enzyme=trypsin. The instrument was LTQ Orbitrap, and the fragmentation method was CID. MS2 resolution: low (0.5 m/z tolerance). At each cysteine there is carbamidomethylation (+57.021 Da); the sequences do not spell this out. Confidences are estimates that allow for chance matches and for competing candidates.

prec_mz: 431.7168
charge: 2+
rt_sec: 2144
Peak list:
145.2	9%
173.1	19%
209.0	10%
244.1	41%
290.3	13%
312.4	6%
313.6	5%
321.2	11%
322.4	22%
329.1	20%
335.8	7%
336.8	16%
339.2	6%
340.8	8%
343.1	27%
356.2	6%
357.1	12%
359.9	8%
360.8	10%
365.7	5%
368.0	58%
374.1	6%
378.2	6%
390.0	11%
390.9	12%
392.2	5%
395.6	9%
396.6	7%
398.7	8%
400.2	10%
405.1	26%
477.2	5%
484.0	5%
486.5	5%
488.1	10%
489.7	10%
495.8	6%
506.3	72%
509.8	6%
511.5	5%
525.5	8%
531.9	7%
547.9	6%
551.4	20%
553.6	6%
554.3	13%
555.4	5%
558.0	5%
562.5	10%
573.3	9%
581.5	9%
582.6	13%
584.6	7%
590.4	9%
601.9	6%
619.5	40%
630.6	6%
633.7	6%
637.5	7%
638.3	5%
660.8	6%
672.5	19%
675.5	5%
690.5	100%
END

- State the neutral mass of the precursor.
  Mass (neutral) 861.419 Da, computed as (m/z − 1.00728) × 2.

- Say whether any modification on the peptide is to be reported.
  None to report.

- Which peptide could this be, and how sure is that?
  TAALTDDR (firm, 99%)

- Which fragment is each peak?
  145.2	a2
173.1	b2
244.1	b3
290.3	y2
339.2	b4-H2O
357.1	b4
405.1	y3
506.3	y4
573.3	b6
619.5	y5
690.5	y6

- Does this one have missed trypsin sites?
  Missed sites: 0.